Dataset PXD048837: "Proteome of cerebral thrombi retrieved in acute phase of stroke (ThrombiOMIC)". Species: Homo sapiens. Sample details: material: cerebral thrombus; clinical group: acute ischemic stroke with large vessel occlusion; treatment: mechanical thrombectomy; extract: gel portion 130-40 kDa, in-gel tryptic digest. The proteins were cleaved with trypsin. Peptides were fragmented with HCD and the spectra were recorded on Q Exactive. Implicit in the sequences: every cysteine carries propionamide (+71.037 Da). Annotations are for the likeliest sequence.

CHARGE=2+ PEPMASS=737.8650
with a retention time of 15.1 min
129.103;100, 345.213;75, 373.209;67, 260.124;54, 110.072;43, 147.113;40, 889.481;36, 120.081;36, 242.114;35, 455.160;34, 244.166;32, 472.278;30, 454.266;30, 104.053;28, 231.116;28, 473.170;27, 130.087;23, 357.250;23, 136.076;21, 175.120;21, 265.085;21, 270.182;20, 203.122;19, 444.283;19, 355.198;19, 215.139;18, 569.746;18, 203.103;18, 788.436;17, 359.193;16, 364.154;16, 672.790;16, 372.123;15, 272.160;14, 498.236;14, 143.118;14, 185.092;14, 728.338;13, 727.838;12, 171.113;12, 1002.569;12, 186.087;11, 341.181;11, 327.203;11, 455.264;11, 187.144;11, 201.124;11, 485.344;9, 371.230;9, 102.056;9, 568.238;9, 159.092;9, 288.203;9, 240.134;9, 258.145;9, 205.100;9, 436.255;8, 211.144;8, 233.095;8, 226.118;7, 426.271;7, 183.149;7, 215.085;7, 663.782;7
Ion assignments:
- y1, 147.11
- y3, 357.25
- y4, 485.34
- y6, 788.44
- y7, 889.48
- y8, 1002.57
- b3, 372.12
- b4, 473.17
- y1-H2O, 129.10
- y1-NH3, 130.09
- b4-H2O, 455.16
- b5-H2O, 568.24
- int. EKP, 355.20
- imm. E, 102.06
- imm. M, 104.05
Peptide call: (-17.03)-QEMTLTCEKPIK 99%
PTMs: cyclisation to pyroglutamate on the N-terminus | Elemental formula: C63H107N15O21S2 | Calculated mass: 1473.7207 Da | Precursor error: -3.6 ppm | Share of listed intensity explained: 30% | Bonds covered: 7 of 11 | From protein: Multimerin-1 (MMRN1, Q13201)